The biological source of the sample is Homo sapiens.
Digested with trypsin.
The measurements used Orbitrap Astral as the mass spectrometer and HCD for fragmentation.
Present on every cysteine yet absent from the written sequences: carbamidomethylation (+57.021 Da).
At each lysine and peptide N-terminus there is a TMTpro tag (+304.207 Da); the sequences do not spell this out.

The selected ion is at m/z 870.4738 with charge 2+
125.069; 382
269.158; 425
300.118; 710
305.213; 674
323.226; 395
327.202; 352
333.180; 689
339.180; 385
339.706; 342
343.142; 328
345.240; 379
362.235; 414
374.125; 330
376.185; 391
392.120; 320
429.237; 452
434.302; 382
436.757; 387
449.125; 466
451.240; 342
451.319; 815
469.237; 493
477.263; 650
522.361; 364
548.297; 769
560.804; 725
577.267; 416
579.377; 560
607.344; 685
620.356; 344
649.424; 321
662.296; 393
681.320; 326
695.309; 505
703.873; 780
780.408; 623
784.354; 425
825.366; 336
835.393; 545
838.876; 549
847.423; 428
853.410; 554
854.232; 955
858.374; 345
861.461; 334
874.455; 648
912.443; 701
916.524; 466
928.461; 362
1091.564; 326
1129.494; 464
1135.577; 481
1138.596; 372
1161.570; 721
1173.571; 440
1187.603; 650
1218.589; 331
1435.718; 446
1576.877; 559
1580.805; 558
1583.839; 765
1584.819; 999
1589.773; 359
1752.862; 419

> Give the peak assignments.
y1 +K (451.319), y2 +A (522.361), y3 +G (579.377), b1 +G (362.235), b2 +D (477.263), b3 +A (548.297), b7 (874.455), b10 +AES (1161.570), b11 +G (1218.589), precursor-H2O++ (861.461), tag ion (305.213)

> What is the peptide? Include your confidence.
1) GDASPAAAESGAK - very strong, 98%

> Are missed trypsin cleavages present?
None were missed.

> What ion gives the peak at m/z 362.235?
m/z 362.235 corresponds to b1, i.e. the first residue (G), charge 1+.

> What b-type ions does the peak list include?
b1, b2, b3, b7, b10 and b11.